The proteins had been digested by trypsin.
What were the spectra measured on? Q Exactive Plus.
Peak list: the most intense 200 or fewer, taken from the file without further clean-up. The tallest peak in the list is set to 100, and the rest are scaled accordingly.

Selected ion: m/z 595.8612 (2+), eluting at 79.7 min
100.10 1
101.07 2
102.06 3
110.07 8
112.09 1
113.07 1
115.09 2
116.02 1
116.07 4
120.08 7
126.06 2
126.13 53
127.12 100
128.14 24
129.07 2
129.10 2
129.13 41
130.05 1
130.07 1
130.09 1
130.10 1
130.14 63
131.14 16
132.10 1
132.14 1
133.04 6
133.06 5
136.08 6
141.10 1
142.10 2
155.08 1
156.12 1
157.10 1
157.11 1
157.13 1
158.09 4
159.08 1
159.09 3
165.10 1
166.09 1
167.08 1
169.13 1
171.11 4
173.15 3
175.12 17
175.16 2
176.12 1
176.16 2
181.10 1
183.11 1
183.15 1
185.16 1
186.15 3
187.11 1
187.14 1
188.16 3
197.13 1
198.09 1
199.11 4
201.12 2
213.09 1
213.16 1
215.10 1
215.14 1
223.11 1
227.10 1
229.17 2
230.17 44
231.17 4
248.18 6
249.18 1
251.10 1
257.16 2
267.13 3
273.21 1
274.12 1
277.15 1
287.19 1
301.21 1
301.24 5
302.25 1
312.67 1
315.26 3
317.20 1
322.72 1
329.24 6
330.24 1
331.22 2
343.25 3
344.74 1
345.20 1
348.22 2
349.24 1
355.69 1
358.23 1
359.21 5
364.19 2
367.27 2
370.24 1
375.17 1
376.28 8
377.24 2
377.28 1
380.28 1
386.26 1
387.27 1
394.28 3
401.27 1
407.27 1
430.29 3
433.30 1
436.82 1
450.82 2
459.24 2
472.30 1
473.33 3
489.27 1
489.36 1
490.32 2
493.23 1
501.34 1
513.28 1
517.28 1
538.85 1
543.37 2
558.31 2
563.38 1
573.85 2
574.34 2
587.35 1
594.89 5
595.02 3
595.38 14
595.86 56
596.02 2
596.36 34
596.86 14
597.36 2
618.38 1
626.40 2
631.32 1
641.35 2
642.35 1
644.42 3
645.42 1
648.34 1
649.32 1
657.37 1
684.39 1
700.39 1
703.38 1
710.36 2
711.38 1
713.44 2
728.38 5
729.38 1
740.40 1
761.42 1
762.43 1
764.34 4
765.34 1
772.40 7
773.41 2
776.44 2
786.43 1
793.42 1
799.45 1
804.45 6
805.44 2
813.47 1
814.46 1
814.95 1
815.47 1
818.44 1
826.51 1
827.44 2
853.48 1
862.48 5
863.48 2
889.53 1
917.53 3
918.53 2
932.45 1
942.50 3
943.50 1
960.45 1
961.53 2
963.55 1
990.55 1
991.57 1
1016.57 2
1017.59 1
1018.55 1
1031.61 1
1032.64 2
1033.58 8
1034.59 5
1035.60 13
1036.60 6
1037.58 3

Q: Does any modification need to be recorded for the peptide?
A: Yes, this peptide carries a TMT 6/10/11-plex tag on the N-terminus and carbamidomethylation on C5.

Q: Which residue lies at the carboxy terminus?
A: R, that is, arginine.

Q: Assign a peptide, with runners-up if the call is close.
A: [TMT6plex]-VTLTC[Carbamidomethyl]LVR
Probability correct: 99%
Also possible: none close

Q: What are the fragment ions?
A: tag reporter (127.12) | tag reporter (130.14) | precursor^2+ (595.86) | tag reporter (126.13) | tag ion (230.17) | tag reporter (129.13) | precursor^2+ iso1 (596.36) | tag reporter (128.14) | y1 (175.12) | tag reporter (131.14) | precursor^2+ iso2 (596.86) | b1 (329.24) | imm C(cam) (133.04) | b5 (804.45) | a1 (301.24) | y7 (862.48) | y1-NH3 (158.09) | tag ion iso1 (231.17) | b4 (644.42) | b2 (430.29) | b6 (917.53) | b3 (543.37) | y2-NH3 (257.16) | b5 iso1 (805.44) | b4-H2O (626.40) | precursor^2+ iso3 (597.36) | b6 iso1 (918.53) | imm R-NH3 (112.09) | y6 (761.42) | y3 (387.27) | precursor-NH3^2+ (587.35) | a1 iso1 (302.25) | b5-H2O (786.43) | y1 iso1 (176.12) | y5 (648.34) | y5-NH3 (631.32) | tag reporter iso1 (132.14) | y6 iso1 (762.43) | a6 (889.53) | y3-NH3 (370.24) | y1-H2O (157.11)